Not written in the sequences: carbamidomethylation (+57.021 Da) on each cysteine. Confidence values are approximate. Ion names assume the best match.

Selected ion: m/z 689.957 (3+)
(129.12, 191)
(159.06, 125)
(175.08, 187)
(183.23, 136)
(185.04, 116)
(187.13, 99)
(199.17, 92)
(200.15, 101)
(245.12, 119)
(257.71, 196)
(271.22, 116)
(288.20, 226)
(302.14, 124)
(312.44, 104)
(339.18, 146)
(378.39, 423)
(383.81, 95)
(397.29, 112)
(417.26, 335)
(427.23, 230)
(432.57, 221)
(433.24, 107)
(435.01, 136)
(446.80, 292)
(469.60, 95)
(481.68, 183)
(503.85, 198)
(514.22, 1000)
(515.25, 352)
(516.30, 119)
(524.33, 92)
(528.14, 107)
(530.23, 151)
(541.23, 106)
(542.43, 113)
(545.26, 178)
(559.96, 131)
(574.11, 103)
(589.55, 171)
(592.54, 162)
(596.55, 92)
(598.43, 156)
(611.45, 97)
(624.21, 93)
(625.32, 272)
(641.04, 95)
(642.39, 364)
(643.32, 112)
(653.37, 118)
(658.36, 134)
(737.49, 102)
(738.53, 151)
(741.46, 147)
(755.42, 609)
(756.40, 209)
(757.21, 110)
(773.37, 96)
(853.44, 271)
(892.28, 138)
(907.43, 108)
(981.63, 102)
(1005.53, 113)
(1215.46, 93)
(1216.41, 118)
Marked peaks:
159.06	a2
175.08	y1
187.13	b2
257.71	y4^2+
271.22	y2-NH3
288.20	y2
302.14	b3
378.39	y6^2+
417.26	y3
514.22	y4
515.25	y4 M+1
625.32	y5-NH3
641.04	y10^2+
642.39	y5
643.32	y5 M+1
755.42	y6
756.40	y6 M+1
1215.46	b11-H3PO4
Best match: ADDEEDLS[+79.9663]DENIQPELR [almost certain]
Mods: phosphorylation on S8; Chemical formula: C80H127N22O40P; Share of listed intensity explained: 44%; Cleavages seen: 9 of 16; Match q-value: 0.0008; From protein: ARS-binding factor 1 (ABF1, P14164); Protein's organism: Saccharomyces cerevisiae; Precursor neutral mass: 2066.849 Da

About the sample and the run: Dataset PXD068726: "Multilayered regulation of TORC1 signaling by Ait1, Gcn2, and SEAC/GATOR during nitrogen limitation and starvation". The origin of the sample is Saccharomyces cerevisiae. The study examines how the TORC1 regulators Ait1, Gcn2 and SEAC/GATOR tune TORC1 signalling in budding yeast as cells shift from glutamine to proline medium and then to complete nitrogen starvation. Phosphoproteomics, with total protein measured from the enrichment flow-through, is compared across mutant strains and nitrogen conditions. For digestion, trypsin was used. The peptides were measured on Orbitrap Fusion Lumos. MS2 resolution: low (0.5 m/z tolerance).